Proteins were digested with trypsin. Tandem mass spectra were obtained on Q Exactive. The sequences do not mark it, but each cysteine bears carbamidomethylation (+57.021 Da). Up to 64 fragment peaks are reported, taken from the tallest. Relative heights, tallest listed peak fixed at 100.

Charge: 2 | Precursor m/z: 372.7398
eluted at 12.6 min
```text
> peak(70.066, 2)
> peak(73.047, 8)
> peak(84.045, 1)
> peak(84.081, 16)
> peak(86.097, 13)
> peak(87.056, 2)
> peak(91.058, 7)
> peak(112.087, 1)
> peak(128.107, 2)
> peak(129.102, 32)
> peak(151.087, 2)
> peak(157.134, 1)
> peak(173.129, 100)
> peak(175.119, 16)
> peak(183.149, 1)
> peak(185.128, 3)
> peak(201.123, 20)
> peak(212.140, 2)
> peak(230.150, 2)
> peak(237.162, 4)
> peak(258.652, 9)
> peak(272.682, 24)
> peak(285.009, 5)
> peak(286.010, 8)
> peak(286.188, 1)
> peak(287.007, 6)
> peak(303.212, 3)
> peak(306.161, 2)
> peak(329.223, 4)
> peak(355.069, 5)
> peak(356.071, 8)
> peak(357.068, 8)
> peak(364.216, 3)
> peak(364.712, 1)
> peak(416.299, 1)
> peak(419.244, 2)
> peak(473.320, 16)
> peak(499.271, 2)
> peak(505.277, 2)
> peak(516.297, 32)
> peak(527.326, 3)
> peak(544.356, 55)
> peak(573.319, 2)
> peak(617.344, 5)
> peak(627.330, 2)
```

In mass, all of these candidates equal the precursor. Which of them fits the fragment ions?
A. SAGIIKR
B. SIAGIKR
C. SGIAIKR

Answer: B (SIAGIKR). Per candidate, the matched b and y ions number 4 for A, 9 for B and 4 for C.

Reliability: 0.99
Fragment ions: 173.129 (a2) | 544.356 (y5) | 272.682 (y5²⁺) | 201.123 (b2) | 84.081 (imm K-NH3) | 473.320 (y4) | 175.119 (y1) | 86.097 (imm L/I) | 329.223 (y6²⁺) | 237.162 (y4²⁺) | 185.128 (int IA) | 527.326 (y5-NH3) | 303.212 (y2) | 416.299 (y3) | 286.188 (y2-NH3) | 112.087 (imm R-NH3) | 157.134 (int IA-CO)